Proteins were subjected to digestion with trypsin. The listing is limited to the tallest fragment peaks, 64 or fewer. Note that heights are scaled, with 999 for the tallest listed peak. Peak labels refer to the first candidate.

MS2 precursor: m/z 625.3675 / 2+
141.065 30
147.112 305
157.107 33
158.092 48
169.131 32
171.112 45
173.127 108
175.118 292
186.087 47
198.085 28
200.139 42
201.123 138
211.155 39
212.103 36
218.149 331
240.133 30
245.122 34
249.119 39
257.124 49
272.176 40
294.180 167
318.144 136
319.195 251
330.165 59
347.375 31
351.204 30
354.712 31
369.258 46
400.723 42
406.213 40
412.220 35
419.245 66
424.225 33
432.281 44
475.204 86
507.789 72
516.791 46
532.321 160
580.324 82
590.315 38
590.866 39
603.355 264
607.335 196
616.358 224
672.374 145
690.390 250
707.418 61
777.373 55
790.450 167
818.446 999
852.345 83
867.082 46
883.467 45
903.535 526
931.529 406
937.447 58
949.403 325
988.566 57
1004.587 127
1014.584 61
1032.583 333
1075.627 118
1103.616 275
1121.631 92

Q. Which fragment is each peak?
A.
- 147.11: y1
- 200.14: y2-H2O
- 201.12: y2-NH3
- 218.15: y2
- 319.20: y3
- 369.26: b3
- 400.72: b7-H2O++
- 432.28: y4
- 507.79: b9-H2O++
- 516.79: b9++
- 532.32: b4
- 603.36: b5
- 616.36: p-H2O++
- 672.37: b6-H2O
- 690.39: b6
- 790.45: a7
- 818.45: b7
- 903.54: a8
- 931.53: b8
- 1004.59: a9
- 1032.58: b9
- 1103.62: b10

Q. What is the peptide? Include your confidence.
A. RVIYASQITAK
Conf.: very high

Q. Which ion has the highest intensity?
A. m/z 818.446: b7, the first 7 residues (RVIYASQ), charge 1+.

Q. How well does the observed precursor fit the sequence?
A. m/z calculated: 625.3668. Resulting error: +1.1 ppm.

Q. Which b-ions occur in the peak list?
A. b3, b4, b5, b6, b7, b8, b9 and b10.

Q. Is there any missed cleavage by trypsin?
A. 1: after R1.